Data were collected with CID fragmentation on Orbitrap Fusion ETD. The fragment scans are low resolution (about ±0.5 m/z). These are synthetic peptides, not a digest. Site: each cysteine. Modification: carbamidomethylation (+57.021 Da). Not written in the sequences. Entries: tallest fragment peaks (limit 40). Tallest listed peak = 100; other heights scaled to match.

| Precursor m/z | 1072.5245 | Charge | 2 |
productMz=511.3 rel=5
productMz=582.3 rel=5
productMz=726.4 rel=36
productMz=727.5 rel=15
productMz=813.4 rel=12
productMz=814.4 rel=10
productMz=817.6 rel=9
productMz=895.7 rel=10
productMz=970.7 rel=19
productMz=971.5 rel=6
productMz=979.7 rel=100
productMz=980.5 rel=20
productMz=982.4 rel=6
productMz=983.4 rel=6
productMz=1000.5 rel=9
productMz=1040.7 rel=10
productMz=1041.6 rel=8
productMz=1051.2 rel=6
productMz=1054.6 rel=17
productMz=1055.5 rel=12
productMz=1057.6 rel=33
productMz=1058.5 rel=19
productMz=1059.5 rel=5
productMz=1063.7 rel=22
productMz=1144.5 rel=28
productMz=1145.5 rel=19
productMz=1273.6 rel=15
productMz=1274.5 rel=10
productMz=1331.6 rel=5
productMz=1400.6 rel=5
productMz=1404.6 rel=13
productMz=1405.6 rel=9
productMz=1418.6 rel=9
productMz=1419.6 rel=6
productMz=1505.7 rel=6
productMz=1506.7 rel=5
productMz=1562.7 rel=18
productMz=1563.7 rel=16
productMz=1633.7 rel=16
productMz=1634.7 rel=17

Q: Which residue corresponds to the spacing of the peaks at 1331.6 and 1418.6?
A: The gap equals 87.0 and corresponds to serine (S), which has a residue mass of 87.0.

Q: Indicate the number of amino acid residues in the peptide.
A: 21 residues.

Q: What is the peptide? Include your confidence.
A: GEPAGVAGTMESPFSPGLFHR
Confidence: 90%

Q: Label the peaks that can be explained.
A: 511.3 b6; 582.3 b7; 726.4 y6; 727.5 y6 13C; 813.4 y7; 817.6 y15^2+; 895.7 y17^2+; 979.7 y19^2+; 982.4 b11-18; 983.4 b11-17; 1000.5 b11; 1057.6 y9; 1058.5 y9 13C; 1063.7 prec-18^2+; 1144.5 y10; 1145.5 y10 13C; 1273.6 y11; 1274.5 y11 13C; 1331.6 b14; 1400.6 b15-18; 1404.6 y12; 1405.6 y12 13C; 1418.6 b15; 1419.6 b15 13C; 1505.7 y13; 1506.7 y13 13C; 1562.7 y14; 1563.7 y14 13C; 1633.7 y15; 1634.7 y15 13C

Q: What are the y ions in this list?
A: y6, y7, y9, y10, y11, y12, y13, y14, y15, y17 and y19.

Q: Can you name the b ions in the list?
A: b6, b7, b11, b14 and b15.